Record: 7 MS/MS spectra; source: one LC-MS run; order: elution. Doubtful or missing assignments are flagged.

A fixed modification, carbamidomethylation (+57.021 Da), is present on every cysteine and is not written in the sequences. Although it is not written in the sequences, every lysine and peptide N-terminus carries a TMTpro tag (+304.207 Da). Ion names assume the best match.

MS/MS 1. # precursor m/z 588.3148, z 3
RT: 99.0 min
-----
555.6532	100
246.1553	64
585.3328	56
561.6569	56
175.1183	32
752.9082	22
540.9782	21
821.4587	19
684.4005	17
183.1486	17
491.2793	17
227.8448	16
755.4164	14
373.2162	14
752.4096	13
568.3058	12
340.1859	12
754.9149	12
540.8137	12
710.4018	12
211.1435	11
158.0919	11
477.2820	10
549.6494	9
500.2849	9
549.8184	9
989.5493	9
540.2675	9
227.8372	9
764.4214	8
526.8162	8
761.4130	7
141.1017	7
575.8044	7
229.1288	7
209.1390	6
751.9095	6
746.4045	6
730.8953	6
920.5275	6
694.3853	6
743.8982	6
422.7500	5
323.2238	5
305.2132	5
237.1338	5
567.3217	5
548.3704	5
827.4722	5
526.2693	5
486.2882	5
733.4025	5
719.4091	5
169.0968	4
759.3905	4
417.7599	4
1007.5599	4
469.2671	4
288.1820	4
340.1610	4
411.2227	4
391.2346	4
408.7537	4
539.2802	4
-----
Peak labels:
y1 +R	175.1183
y2 +A	246.1553
y5 +PLE	585.3328
y6 +V	684.4005
y7 +H	821.4587
y8 +V	920.5275
b2++ +NR	288.1820
b6++	540.2675
b10++	759.3905
y1-NH3	158.0919
y2-NH3	229.1288
y5-H2O	567.3217
y5-NH3	568.3058
y9-H3PO4	989.5493
b4-H3PO4++	373.2162
b5-H3PO4++	422.7500
b6-H3PO4++	491.2793
b7-H3PO4++	540.8137
b10-H3PO4++	710.4018
prec-H3PO4+++	555.6532
internal PL-CO	183.1486
internal VH-CO	209.1390
internal PL	211.1435
internal VH	237.1338
internal PLE	340.1859
internal PLEA	411.2227
tag ion	305.2132
Shortlist:
#1 NRTS(ph)VHVPLEAR	low
#2 NRT(ph)SVHVPLEAR	very low
The site of the modification is ambiguous.

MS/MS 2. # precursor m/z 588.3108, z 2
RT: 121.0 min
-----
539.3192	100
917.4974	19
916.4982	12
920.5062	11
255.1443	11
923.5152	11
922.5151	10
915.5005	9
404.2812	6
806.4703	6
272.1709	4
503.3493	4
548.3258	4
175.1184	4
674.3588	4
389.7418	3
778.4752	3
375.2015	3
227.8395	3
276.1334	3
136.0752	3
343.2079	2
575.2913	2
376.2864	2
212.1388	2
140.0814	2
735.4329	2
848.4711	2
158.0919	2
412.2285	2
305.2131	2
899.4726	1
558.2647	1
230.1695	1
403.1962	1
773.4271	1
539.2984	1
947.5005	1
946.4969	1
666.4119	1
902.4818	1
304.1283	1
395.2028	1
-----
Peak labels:
y1 +R	175.1184
y2 +P	272.1709
y3 +A	343.2079
b1 +V	404.2812
b2 +V	503.3493
b3 +Y	666.4119
y1-NH3	158.0919
y2-NH3	255.1443
y4-H3PO4	412.2285
y5-H3PO4	575.2913
y6-H3PO4	674.3588
b4-H3PO4	735.4329
b5-H3PO4	806.4703
a1	376.2864
prec-H3PO4++	539.3192
immonium Y	136.0752
tag ion	305.2131
Shortlist:
#1 VVYS(ph)APR	high
Elemental formula: C44[13C]7H84N11[15N]2O16P
Calculated monoisotopic mass: 1174.6072 Da
Precursor error: -0.1 ppm

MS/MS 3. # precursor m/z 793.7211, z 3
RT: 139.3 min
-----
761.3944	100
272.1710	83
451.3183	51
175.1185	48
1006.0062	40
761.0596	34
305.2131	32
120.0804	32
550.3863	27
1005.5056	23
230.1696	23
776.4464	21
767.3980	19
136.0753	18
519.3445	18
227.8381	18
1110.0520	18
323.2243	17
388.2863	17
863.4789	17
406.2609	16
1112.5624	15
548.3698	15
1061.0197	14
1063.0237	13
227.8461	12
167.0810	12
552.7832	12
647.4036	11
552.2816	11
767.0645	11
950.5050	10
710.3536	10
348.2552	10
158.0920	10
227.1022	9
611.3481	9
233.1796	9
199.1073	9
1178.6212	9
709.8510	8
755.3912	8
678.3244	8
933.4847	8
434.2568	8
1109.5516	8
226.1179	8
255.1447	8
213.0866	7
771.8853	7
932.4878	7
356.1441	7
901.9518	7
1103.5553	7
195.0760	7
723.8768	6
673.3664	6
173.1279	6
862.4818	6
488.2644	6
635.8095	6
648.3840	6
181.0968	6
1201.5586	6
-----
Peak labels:
y1 +R	175.1185
y2 +P	272.1710
b1 +T	406.2609
b2 +L	519.3445
b3 +Q	647.4036
b5 +TD	863.4789
b6 +S	950.5050
b8 +ID	1178.6212
y1-NH3	158.0920
y2-NH3	255.1447
y9-H3PO4	1103.5553
y9-H3PO4++	552.2816
y12-H3PO4++	709.8510
b6-NH3	933.4847
b15-H3PO4++	1005.5056
prec-H3PO4+++	761.0596
immonium F	120.0804
tag ion	305.2131
y9-H3PO4++ isotope	552.7832
y12-H3PO4++ isotope	710.3536
b15-H3PO4++ isotope	1006.0062
Shortlist:
#1 TLQTDSIDSFETQRT(ph)PR	fairly high
Elemental formula: C91[13C]7H161N26[15N]2O38P
Calculated monoisotopic mass: 2378.1440 Da
Precursor error: -1.1 ppm

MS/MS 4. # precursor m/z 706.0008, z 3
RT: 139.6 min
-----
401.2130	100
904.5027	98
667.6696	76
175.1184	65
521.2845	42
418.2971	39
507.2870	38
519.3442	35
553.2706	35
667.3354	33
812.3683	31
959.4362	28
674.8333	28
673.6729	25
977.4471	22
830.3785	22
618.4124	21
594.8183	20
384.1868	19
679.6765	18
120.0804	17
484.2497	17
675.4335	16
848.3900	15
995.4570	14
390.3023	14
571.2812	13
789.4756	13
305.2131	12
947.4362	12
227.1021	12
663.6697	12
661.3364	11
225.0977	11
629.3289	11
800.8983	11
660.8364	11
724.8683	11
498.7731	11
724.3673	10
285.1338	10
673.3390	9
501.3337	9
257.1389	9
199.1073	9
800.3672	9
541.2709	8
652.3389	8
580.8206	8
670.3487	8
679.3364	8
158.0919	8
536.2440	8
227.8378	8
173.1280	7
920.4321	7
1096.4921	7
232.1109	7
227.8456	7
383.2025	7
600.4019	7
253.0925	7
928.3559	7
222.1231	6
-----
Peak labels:
y1 +R	175.1184
y3 +PE	401.2130
y7	928.3559
b1 +I	418.2971
b2 +T	519.3442
b3 +V	618.4124
b4 +G	675.4335
b5 +N	789.4756
b6 +D	904.5027
b7++ +H	521.2845
b8++ +F	594.8183
b9++ +C	674.8333
b10++ +V	724.3673
y1-NH3	158.0919
y3-H2O	383.2025
y3-NH3	384.1868
y4-H3PO4	484.2497
y5-H3PO4	571.2812
y6-H3PO4	670.3487
y7-H3PO4	830.3785
y8-H3PO4	977.4471
b2-H2O	501.3337
b3-H2O	600.4019
a1	390.3023
prec-H3PO4+++	673.3390
internal PE-CO	199.1073
internal DH-CO	225.0977
internal PE	227.1021
internal DH	253.0925
internal HF-CO	257.1389
internal HF	285.1338
immonium F	120.0804
tag ion	305.2131
b10++ isotope	724.8683
Shortlist:
#1 ITVGNDHFCVST(ph)PER	high
Elemental formula: C81[13C]7H140N23[15N]2O31PS
Calculated monoisotopic mass: 2114.9781 Da
Precursor error: +1.2 ppm

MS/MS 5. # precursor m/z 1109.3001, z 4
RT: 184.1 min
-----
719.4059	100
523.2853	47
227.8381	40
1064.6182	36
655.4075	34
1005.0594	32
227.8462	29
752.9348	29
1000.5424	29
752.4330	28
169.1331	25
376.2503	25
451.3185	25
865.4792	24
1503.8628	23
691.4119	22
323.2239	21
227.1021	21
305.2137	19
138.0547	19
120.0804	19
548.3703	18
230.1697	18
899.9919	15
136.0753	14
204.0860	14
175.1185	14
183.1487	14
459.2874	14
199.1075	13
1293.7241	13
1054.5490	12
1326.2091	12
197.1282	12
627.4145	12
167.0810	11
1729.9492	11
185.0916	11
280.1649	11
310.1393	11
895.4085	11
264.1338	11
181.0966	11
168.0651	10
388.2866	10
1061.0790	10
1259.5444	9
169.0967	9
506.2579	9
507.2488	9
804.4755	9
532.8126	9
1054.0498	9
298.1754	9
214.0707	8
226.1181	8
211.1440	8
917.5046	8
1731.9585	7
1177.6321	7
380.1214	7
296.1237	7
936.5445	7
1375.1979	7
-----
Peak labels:
y1 +R	175.1185
y6	1064.6182
y6++	532.8126
y8 +TQ	1293.7241
y10 +PI	1503.8628
y10++	752.4330
y12 +PE	1729.9492
y12++	865.4792
y15++ +PIS(ph)	1054.0498
b1 +A	376.2503
b2 +M(ox)	523.2853
b4 +PV	719.4059
b6 +PT	917.5046
y13-H3PO4++	899.9919
y15-H3PO4++	1005.0594
b2-CH4SO	459.2874
b4-CH4SO	655.4075
b7-H3PO4	1000.5424
a4	691.4119
internal VPT-H2O	280.1649
internal VPT	298.1754
internal PTT(ph)	380.1214
immonium F	120.0804
tag ion	305.2137
y10++ isotope	752.9348
y15++ isotope	1054.5490
Shortlist:
#1 AM(ox)PVPTT(ph)PEFQSPVTTDQPIS(ph)PEPITQPSCIKR	low
#2 AM(ox)PVPTTPEFQS(ph)PVTTDQPIS(ph)PEPITQPSCIKR	very low
The site of the modification is ambiguous.

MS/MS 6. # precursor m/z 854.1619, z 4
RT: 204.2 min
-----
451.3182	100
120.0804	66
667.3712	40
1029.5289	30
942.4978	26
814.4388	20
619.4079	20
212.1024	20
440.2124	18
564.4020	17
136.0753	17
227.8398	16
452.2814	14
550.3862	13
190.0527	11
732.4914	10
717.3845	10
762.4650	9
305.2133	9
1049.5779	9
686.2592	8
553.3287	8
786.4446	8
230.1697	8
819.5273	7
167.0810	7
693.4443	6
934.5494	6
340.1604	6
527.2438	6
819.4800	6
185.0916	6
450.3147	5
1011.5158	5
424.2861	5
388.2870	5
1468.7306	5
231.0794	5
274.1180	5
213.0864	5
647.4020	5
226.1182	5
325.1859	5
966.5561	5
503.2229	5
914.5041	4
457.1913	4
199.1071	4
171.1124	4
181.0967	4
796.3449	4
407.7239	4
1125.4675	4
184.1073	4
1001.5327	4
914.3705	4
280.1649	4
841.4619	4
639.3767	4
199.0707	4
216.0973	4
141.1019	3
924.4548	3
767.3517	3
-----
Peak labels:
y1 +K	451.3182
y2 +V	550.3862
y3 +S(ph)	717.3845
b1 +F	452.2814
b2 +T	553.3287
b3 +N	667.3712
b4 +F	814.4388
b5 +Q	942.4978
b6 +S	1029.5289
b10	1468.7306
y3-H3PO4	619.4079
y4-H3PO4	732.4914
y5-H3PO4	819.5273
y6-H3PO4	934.5494
y7-H3PO4	1049.5779
y14-H3PO4++	924.4548
b6-H2O	1011.5158
a1	424.2861
a3	639.3767
a4	786.4446
a5	914.5041
a6	1001.5327
internal SP-H2O	167.0810
internal PT-CO	171.1124
internal PT-H2O	181.0967
internal PN-CO	184.1073
internal SP	185.0916
internal PT	199.1071
internal PN	212.1024
internal DP	213.0864
internal TN	216.0973
internal PNI	325.1859
internal PNID	440.2124
internal PTEE	457.1913
internal PTEEND	686.2592
immonium F	120.0804
tag ion	305.2133
Shortlist:
#1 FTNFQSPNIDPTEENDLDDSLS(ph)VK	high
Elemental formula: C133[13C]14H228N31[15N]4O55P
Calculated monoisotopic mass: 3412.6209 Da
Precursor error: -0.7 ppm

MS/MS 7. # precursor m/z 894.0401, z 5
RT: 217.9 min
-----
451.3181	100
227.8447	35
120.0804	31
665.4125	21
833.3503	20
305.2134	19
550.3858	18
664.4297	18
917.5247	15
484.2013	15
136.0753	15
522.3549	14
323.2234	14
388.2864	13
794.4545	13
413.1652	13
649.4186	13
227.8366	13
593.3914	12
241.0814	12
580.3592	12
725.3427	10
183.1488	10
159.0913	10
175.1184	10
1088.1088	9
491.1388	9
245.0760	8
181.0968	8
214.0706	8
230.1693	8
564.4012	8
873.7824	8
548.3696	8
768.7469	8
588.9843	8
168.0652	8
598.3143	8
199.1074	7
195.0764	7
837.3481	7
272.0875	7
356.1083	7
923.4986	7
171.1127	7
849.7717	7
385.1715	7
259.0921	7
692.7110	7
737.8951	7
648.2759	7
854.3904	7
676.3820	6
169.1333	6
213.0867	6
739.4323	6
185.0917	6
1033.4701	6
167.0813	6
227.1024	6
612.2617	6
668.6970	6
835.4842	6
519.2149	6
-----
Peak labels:
y1 +R	175.1184
y4 +DND	519.2149
y6 +WQ	833.3503
y8 +TV	1033.4701
b3 +EEI	676.3820
b5 +LQ	917.5247
b10++	737.8951
immonium F	120.0804
immonium W	159.0913
tag ion	305.2134
Shortlist:
#1 EEILQPPEPHPVPPILT(ph)PS(ph)PPSAFPTVTTVWQDNDR	very low
#2 EEILQPPEPHPVPPILTPS(ph)PPS(ph)AFPTVTTVWQDNDR	very low
#3 EEILQPPEPHPVPPILTPS(ph)PPSAFPTVT(ph)TVWQDNDR	very low
#4 EEILQPPEPHPVPPILTPS(ph)PPSAFPT(ph)VTTVWQDNDR	very low
The site of the modification is ambiguous.

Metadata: Biological source: Homo sapiens. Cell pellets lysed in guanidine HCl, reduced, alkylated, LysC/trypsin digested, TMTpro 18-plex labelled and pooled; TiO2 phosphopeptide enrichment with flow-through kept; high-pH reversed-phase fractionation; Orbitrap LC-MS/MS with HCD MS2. The sample: method: TMTpro 18-plex, Orbitrap HCD MS2. Digest: trypsin. Fragmentation technique: HCD.